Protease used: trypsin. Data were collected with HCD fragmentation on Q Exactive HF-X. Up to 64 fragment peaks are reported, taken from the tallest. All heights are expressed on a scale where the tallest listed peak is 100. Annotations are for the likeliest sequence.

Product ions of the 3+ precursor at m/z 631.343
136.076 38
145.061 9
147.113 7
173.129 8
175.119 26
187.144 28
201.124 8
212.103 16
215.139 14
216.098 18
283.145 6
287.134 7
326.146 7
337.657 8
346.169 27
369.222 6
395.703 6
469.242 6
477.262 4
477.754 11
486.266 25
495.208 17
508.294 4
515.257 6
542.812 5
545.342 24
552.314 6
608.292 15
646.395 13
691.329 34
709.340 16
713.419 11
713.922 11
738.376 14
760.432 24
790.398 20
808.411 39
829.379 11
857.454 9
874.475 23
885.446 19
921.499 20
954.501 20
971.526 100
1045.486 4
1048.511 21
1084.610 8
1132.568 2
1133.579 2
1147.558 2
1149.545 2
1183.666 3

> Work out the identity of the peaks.
145.061 (int GS) | 173.129 (int TV-CO) | 175.119 (y1) | 201.124 (int TV) | 212.103 (int PN) | 216.098 (int NT) | 326.146 (int PNN) | 346.169 (b6-H2O²⁺) | 395.703 (b7-H2O²⁺) | 477.262 (y9-H2O²⁺) | 477.754 (y9-NH3²⁺) | 486.266 (y9²⁺) | 495.208 (b4) | 542.812 (y10²⁺) | 545.342 (y5) | 608.292 (b5) | 646.395 (y6) | 691.329 (b6-H2O) | 709.340 (b6) | 760.432 (y7) | 790.398 (b7-H2O) | 808.411 (b7) | 857.454 (y8-NH3) | 874.475 (y8) | 921.499 (b8) | 954.501 (y9-NH3) | 971.526 (y9) | 1084.610 (y10) | 1183.666 (y11)

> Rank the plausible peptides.
HGWNLTVLPNNTGSILR
Reliability: 0.99
Probably co-isolated: TLYFADTYLR, charge 2, m/z 631.82; its peaks: 215.139 (b2) | 552.314 (y4) | 738.376 (y6) | 885.446 (y7) | 1048.511 (y8)